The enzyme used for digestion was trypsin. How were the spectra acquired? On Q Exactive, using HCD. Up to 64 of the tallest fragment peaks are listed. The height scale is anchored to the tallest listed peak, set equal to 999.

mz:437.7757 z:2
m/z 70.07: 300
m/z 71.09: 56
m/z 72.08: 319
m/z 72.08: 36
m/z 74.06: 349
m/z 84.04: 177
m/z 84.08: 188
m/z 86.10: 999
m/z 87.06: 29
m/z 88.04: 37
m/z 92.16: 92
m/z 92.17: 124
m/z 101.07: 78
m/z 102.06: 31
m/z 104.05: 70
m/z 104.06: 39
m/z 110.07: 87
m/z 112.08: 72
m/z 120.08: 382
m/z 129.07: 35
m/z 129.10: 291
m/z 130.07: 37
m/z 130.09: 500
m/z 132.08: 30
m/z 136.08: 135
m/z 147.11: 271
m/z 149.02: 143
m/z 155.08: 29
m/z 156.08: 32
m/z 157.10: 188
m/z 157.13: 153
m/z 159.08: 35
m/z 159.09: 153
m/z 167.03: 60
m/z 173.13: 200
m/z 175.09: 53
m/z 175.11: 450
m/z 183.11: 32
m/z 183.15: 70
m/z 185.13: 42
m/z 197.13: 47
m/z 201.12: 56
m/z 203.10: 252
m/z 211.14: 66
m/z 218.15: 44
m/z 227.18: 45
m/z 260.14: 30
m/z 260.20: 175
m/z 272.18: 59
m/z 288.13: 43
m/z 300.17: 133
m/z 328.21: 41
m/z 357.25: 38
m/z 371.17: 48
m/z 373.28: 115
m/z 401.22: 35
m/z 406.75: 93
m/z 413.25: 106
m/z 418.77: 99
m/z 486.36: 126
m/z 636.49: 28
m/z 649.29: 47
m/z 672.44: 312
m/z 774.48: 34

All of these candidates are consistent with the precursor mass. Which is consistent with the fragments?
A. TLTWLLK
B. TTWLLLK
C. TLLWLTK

Choice B, TTWLLLK. b and y ions with a match: 3 for A, 6 for B and 1 for C.

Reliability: 0.99
Interpreted peaks:
mz,ion
86.10,immonium L/I
130.09,y1-NH3
175.11,a2
74.06,a1
672.44,y5
129.10,y1-H2O
147.11,y1
203.10,b2
84.08,immonium K-NH3
260.20,y2
159.09,immonium W
300.17,int. WL
486.36,y4
373.28,y3
413.25,int. WLL
272.18,int. WL-CO
371.17,b3-H2O
227.18,int. LL
288.13,int. TW
328.21,y5-NH3²⁺
401.22,int. TWL
260.14,int. TW-CO